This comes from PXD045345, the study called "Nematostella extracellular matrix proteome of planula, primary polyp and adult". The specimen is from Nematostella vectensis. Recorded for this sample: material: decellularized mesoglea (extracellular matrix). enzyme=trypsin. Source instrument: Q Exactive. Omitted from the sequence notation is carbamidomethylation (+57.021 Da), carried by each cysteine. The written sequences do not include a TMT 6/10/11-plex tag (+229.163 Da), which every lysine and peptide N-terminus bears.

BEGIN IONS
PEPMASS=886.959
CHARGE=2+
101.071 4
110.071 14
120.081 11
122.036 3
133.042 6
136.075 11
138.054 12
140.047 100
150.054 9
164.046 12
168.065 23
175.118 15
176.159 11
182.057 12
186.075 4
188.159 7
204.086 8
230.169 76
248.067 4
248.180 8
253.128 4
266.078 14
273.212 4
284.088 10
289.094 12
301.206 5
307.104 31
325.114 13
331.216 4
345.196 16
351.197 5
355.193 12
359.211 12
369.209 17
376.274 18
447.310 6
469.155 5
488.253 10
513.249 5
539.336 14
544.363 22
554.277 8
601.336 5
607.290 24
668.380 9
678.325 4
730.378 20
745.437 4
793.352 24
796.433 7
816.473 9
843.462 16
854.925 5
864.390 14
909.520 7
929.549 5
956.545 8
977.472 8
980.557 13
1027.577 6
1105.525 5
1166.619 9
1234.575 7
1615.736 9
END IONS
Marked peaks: 376.27 y1+, 539.34 y2+, 668.38 y3+, 796.43 y4+, 909.52 y5+, 980.56 y6+, 1166.62 y8+, 345.20 b1+, 607.29 b3+, 678.33 b4+, 793.35 b5+, 864.39 b6+, 977.47 b7+, 1105.53 b8+, 1234.58 b9+, 101.07 immonium Q, 120.08 immonium F, 136.08 immonium Y, 230.17 tag ion
Rank 1: DFDADALQEYK (very high, 99%)
PTMs: only the fixed ones | Elemental formula: C74[13C]8H123N15[15N]2O26 | Explained intensity: 35% | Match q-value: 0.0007 | From protein: Uncharacterized protein (NEMVEDRAFT_v1g234118, A7RKI8) | Taxon: Nematostella vectensis | Precursor neutral mass: 1771.903 Da | Residues whose order the peaks leave open: F2-D3